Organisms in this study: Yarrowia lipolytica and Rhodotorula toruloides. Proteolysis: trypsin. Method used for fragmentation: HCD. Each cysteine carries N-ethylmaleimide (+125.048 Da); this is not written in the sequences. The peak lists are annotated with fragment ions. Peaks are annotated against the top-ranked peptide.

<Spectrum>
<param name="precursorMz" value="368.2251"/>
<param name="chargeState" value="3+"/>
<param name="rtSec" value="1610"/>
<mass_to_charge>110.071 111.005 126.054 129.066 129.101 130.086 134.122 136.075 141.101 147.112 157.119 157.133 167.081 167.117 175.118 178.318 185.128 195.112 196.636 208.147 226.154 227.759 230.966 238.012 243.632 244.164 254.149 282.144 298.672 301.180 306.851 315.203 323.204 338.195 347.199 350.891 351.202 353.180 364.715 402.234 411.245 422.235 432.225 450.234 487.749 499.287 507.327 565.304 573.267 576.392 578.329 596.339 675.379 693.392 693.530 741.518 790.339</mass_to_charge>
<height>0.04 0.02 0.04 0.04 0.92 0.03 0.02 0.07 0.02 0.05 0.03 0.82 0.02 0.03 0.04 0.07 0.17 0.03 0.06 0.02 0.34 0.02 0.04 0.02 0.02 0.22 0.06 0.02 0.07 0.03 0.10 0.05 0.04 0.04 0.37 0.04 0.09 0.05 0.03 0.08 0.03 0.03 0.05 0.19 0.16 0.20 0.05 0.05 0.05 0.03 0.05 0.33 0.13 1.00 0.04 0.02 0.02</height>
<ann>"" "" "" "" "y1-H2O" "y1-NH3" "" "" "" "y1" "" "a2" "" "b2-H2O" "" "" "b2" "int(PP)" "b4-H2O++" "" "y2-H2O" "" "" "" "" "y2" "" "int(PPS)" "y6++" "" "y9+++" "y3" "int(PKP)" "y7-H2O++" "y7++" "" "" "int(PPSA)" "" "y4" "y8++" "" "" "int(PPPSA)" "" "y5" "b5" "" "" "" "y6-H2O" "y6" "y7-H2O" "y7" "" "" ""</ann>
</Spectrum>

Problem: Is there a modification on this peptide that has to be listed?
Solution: No, there is none to report.

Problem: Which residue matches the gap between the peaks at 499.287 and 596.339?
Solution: Observed difference: 97.052. Matching residue: proline (P). Residue mass: 97.053.

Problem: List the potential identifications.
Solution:
1. ALPKPPPSAPK [high]